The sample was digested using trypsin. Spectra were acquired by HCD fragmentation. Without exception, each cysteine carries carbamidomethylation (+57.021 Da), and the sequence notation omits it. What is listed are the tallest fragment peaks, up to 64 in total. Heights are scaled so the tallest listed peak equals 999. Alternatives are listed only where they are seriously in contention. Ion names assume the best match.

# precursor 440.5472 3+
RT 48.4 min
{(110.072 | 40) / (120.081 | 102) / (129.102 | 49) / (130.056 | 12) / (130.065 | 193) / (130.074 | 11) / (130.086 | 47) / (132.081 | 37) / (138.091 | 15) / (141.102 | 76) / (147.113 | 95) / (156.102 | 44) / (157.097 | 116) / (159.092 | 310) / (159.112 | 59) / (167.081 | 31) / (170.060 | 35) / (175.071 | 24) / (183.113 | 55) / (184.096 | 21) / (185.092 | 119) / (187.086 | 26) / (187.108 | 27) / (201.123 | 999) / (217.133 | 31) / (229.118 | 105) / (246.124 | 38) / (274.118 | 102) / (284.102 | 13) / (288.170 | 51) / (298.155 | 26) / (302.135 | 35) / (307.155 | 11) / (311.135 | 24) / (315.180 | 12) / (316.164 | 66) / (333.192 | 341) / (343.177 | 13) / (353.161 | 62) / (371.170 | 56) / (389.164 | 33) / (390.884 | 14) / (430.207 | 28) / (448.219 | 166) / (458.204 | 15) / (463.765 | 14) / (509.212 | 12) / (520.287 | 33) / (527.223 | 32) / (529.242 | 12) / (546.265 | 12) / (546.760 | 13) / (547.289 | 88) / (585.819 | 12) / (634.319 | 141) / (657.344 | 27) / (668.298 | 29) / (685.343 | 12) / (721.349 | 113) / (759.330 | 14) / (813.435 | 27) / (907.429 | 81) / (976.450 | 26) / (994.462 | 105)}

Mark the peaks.
147.113 = y1 +K, 333.192 = y2 +W, 448.219 = y3 +D, 547.289 = y4 +V, 634.319 = y5 +S, 721.349 = y6 +S, 907.429 = y7 +W, 994.462 = y8 +S, 546.265 = y9^2 +P, 229.118 = b2 +DL, 129.102 = y1-18, 130.086 = y1-17, 315.180 = y2-18, 316.164 = y2-17, 430.207 = y3-18, 976.450 = y8-18, 668.298 = b6-18, 201.123 = a2, 157.097 = int PS-28, 159.112 = int SV-28, 167.081 = int PS-18, 175.071 = int SS, 185.092 = int PS, 187.108 = int SV, 246.124 = int SW-28, 274.118 = int SW, 302.135 = int SVD, 353.161 = int PSW-18, 371.170 = int PSW, 389.164 = int SSVD, 458.204 = int PSWS, 159.092 = Imm-W

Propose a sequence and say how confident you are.
DLPSWSSVDWK
Reliability: confident
Other possibilities: none close

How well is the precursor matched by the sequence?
+0.3 ppm, based on a calculated m/z of 440.5471.

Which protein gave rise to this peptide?
F-box only protein 4 (FBXO4, Q9UKT5), residues 106 to 116.